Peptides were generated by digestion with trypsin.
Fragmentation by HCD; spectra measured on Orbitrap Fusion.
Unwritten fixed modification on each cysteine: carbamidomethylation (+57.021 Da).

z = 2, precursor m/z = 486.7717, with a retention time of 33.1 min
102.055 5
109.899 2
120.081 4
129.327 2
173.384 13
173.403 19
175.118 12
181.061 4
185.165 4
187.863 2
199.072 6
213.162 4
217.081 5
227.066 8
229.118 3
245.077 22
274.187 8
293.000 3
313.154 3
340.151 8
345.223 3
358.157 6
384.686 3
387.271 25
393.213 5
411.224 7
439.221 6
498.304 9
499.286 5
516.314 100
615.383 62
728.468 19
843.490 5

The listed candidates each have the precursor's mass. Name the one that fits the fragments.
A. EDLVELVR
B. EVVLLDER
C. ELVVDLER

Choice A, EDLVELVR.

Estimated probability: 0.99
What each peak is: 175.118 is y_1+, 274.187 is y_2+, 387.271 is y_3+, 516.314 is y_4+, 615.383 is y_5+, 728.468 is y_6+, 843.490 is y_7+, 245.077 is b_2+, 358.157 is b_3+, 498.304 is y_4-H2O+, 499.286 is y_4-NH3+, 227.066 is b_2-H2O+, 340.151 is b_3-H2O+, 439.221 is b_4-H2O+, 102.055 is a_1+, 217.081 is a_2+, 185.165 is int. LV-CO, 213.162 is int. LV, 229.118 is int. DL